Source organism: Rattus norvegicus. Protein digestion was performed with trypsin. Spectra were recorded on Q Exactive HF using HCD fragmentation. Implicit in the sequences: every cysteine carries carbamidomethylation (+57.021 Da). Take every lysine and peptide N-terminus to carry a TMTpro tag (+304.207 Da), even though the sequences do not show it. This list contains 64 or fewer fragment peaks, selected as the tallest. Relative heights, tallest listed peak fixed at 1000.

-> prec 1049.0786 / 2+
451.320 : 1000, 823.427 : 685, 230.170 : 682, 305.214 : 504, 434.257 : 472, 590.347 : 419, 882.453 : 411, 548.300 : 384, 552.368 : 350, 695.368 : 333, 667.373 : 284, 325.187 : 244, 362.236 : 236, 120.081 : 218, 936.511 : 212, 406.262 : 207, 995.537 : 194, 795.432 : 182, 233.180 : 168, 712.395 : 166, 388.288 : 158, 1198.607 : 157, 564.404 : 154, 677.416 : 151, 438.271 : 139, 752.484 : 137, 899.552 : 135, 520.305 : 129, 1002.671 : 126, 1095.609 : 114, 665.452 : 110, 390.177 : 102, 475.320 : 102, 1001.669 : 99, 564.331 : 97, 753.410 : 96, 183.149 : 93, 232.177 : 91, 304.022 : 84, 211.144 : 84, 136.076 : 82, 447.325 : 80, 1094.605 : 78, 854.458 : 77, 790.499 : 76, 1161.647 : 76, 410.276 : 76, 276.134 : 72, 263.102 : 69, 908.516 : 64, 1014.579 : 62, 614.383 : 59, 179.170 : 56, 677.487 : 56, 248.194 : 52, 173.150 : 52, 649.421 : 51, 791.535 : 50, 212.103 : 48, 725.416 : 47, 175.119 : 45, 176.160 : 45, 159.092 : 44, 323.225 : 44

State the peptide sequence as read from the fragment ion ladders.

Since the precursor at m/z 1049.0786 has charge 2+, its neutral mass is 2096.143 Da.

We read the y series from the C-terminus, starting from water plus a proton (19.018):
y1 451.320: +432.302 = K(+304.21)
y2 552.368: +101.048 = T
y3 665.452: +113.084 = L/I
y4 752.484: +87.032 = S
y5 899.552: +147.068 = F
y6 1014.579: +115.027 = D
y7 1161.647: +147.068 = F
The last y ion falls 935.50 short of MH+, which corresponds to a stretch that the mass alone does not identify

b ions read from the N-terminal end; the starting point is a proton (1.007):
b1 434.257: +433.250 = E with the terminal +304.21
b2 548.300: +114.043 = N
b3 695.368: +147.068 = F
b4 823.427: +128.059 = Q
b5 936.511: +113.084 = L/I
b7 1198.607: +262.096 = a gap that fits D + F, or M + M (order open)

Spectrum assigned to ENFQIFDFSLTK (calc. 2096.144 Da). The steps do not tell L from I, so the letters chosen there are not shown by the ladders.

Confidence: almost certain, 99%
Fragment matches: y1 (451.320); b4 (823.427); cleaved tag (305.214); b1 (434.257); b2 (548.300); y2 (552.368); b3 (695.368); a3 (667.373); imm F (120.081); b5 (936.511); a1 (406.262); a4 (795.432); b7 (1198.607); y4 (752.484); y5 (899.552); a2 (520.305); y3 (665.452); int NFQ (390.177); y7 (1161.647); int FQ (276.134); int FD (263.102); a5 (908.516); y6 (1014.579)
Probably co-isolated: GIDYEIVPINLIK [z=2] - b2 (475.320); y2 (564.404); b3 (590.347); y3 (677.487); b4 (753.410); y4 (791.535); b5 (882.453); b6 (995.537); y6 (1001.669); b7 (1094.605)